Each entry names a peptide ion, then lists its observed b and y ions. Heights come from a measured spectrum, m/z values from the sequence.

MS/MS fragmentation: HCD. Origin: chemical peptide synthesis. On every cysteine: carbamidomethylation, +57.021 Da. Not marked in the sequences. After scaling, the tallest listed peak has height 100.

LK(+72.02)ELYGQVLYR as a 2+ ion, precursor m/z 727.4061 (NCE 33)
ion at 175.1190, 13 = y1
ion at 314.2074, 41 = b2
ion at 338.1823, 6 = y2
ion at 443.2500, 40 = b3
ion at 451.2664, 7 = y3
ion at 550.3348, 6 = y4
ion at 556.3341, 4 = b4
ion at 678.3933, 4 = y5
ion at 735.4148, 43 = y6
ion at 898.4781, 56 = y7
ion at 1011.5622, 50 = y8
ion at 1140.6047, 100 = y9
ion at 1340.7208, 5 = y10

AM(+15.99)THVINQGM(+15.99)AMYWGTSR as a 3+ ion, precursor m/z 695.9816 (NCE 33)
ion at 175.1190, 58 = y1
ion at 392.1945, 8 = b7++
ion at 420.2201, 48 = y4
ion at 456.2238, 11 = b8++
ion at 457.1864, 13 = b4
ion at 484.7346, 29 = b9++
ion at 556.2548, 23 = b5
ion at 558.2523, 18 = b10++
ion at 606.2994, 64 = y5
ion at 669.3389, 9 = b6
ion at 769.3628, 100 = y6
ion at 783.3818, 13 = b7
ion at 900.4033, 28 = y7
ion at 911.4404, 23 = b8
ion at 968.4619, 28 = b9
ion at 971.4404, 67 = y8
ion at 1186.5343, 9 = b11

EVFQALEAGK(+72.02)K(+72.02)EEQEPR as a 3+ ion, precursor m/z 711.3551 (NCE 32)
ion at 175.1190, 37 = y1
ion at 229.1183, 38 = b2
ion at 265.1401, 7 = y4++
ion at 272.1717, 100 = y2
ion at 394.1827, 4 = y6++
ion at 401.2143, 30 = y3
ion at 529.2729, 38 = y4
ion at 573.2955, 2 = b10++
ion at 575.2824, 19 = b5
ion at 658.3155, 63 = y5
ion at 658.3281, 63 = y10++
ion at 673.3535, 8 = b11++
ion at 688.3665, 20 = b6
ion at 722.8494, 6 = y11++
ion at 787.3581, 89 = y6
ion at 817.4091, 4 = b7
ion at 888.4462, 8 = b8
ion at 952.4734, 3 = y15++
ion at 987.4742, 45 = y7
ion at 1187.5902, 19 = y8
ion at 1244.6117, 13 = y9
ion at 1315.6488, 16 = y10